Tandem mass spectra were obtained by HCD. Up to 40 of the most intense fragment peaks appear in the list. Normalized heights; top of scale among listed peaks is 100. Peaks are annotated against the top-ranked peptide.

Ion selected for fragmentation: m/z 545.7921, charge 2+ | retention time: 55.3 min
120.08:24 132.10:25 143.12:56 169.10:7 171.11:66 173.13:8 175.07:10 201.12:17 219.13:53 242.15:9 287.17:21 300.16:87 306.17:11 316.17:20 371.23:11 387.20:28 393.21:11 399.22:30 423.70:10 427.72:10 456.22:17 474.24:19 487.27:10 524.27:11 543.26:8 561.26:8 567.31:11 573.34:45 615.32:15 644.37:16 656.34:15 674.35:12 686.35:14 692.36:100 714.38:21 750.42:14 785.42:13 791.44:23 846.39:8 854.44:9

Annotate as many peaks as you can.
132.10 = y1 +L, 219.13 = y2 +S, 306.17 = y3 +S, 524.27 = y5 +FA, 692.36 = y7 +PA, 791.44 = y8 +V, 171.11 = b2 +AV, 300.16 = b3 +E, 399.22 = b4 +V, 567.31 = b6 +PA, 714.38 = b7 +F, 785.42 = b8 +A, 201.12 = y2-H2O, 674.35 = y7-H2O, 854.44 = b9-H2O, 143.12 = a2, 371.23 = a4, 169.10 = int PA, 175.07 = int SS, 316.17 = int PAF, 387.20 = int PAFA, 474.24 = int PAFAS, 561.26 = int PAFASS, 120.08 = imm F

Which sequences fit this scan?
{"AVEVPAFASSL": "99%"}

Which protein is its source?
Advillin (AVIL, O75366), residues 527 to 537.

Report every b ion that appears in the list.
b2, b3, b4, b6, b7 and b8.